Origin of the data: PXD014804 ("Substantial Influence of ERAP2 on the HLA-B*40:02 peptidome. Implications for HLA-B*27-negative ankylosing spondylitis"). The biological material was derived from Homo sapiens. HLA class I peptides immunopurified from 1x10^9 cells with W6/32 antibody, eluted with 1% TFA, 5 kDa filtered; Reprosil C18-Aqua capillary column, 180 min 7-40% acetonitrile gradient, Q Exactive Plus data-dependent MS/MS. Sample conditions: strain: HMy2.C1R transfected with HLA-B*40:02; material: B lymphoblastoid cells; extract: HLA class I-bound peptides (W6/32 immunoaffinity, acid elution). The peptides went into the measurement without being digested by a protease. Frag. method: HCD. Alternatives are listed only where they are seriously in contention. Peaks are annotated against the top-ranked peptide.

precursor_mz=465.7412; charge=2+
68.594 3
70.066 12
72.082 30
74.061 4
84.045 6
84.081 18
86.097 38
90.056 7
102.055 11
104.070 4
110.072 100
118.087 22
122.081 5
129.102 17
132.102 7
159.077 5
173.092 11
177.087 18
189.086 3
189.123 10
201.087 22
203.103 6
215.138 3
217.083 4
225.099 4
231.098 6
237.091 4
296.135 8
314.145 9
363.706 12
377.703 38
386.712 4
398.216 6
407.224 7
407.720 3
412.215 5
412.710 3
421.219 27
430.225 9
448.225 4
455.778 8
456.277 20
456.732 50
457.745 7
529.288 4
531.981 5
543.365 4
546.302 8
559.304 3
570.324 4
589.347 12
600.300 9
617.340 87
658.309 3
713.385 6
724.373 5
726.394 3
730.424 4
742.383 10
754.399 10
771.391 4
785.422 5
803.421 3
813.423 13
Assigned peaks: y(1) (90.056), y(2) (177.087), y(3) (314.145), b(4) (546.302), b(5) (617.340), b(6) (754.399), b(6)^2+ (377.703), b(7)^2+ (421.219), y(2)-H2O (159.077), y(3)-H2O (296.135), b(7)-H2O^2+ (412.215), b(7)-NH3^2+ (412.710), a(5) (589.347), int HS (225.099), E-H2O immonium (84.045), L/I immonium (86.097), E immonium (102.055), H immonium (110.072)
Peptide candidates:
- REFLAHSA (good)
PTMs: none
Formula: C41H63N13O12
Calculated mass: 929.4719 Da
Precursor mass error: -4.4 ppm
Matched intensity: 49%
Backbone bonds with an ion: 4 of 7
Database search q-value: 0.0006
From protein: THO complex subunit 3 (THOC3, Q96J01)
Location: 49-56
Protein's organism: Homo sapiens
Neutral mass: 929.468 Da